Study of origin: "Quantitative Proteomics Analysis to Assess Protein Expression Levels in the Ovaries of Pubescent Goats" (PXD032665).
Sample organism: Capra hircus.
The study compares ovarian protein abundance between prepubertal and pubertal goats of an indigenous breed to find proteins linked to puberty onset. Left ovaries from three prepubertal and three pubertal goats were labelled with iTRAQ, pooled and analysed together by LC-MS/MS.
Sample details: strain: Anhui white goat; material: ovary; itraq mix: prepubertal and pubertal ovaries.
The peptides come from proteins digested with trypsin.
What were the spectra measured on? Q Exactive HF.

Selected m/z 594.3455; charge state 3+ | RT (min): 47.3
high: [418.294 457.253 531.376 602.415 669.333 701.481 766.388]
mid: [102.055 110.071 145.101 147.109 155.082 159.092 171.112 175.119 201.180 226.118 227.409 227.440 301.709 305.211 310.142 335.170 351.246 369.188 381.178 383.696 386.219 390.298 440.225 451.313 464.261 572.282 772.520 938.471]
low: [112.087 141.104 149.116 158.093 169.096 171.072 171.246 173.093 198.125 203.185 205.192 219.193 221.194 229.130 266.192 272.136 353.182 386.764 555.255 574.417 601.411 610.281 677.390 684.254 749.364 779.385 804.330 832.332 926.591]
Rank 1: (itraq8)-LLAVAATAPPDAPNR
Certainty: 99%
Other candidates: -
Modifications: an iTRAQ 8-plex tag on the N-terminus
Chemical formula: C72[13C]7H133N22[15N]O23
Monoisotopic mass: 1780.0150 Da
Mass error: -0.2 ppm
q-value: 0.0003
Stretches of unproven order: T7-A8, P13-N14
Ions assigned:
b3	602.415
y4	457.253
b1	418.294
y7	766.388
b2	531.376
b4	701.481
y6	669.333
y1	175.119
b5	772.520
y7^2	383.696
y5	572.282
tag ion	305.211
int. AT-18	155.082
y6^2	335.170
y3-17	369.188
int. APPD	381.178
a1	390.298
y4-17	440.225
y3	386.219
int. AV	171.112
y9	938.471
int. PPD	310.142
y7-17	749.364
int. AP-28	141.104
Imm-R-17	112.087
y1-17	158.093
y4^2	229.130
a3	574.417
int. AT	173.093
b7-18	926.591
y2-17	272.136
y5-17	555.255
int. AP	169.096